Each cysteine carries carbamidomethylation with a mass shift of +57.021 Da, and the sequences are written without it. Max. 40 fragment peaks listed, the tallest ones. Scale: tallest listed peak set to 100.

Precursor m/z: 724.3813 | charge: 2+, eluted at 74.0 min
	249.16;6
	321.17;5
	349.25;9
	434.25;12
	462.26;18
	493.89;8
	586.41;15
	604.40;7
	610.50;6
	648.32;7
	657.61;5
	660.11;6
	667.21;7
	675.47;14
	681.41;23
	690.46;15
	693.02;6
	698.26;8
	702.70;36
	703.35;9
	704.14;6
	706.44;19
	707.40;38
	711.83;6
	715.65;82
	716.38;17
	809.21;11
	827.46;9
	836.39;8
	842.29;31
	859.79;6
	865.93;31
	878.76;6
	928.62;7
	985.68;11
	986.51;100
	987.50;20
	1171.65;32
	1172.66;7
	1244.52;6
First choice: YIGGAPDVATLTGGR - highly likely
Mods: none | Monoisotopic mass: 1446.7467 Da | Bonds covered: 4 of 14 | From protein: Basement membrane-specific heparan sulfate proteoglycan core protein (HSPG2, P98160) | Position in protein: 4333-4347 | Observed mass: 1446.748 Da | Termini: one end was not made by the enzyme | Stretches of unproven order: Y1-I2, G3-A5, P6-V8, T10-R15
Annotation:
a2 249.16
a5 434.25
b5 462.26
y10 2+ 493.89
y6-H2O or y13 2+ 586.41
y6 604.40
y7 675.47
precursor-H2O 2+ 715.65
y10 986.51
y10 iso1 987.50
y13 1171.65
y13 iso1 1172.66

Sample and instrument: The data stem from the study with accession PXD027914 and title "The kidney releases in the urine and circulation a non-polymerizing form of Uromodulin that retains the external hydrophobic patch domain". Source species: Homo sapiens. Conditions of this sample: method: Orbitrap Fusion Lumos, trypsin digest, CID. The digestion used trypsin. Acquired with CID fragmentation. Low-resolution MS/MS; allow 0.5 m/z on fragment masses.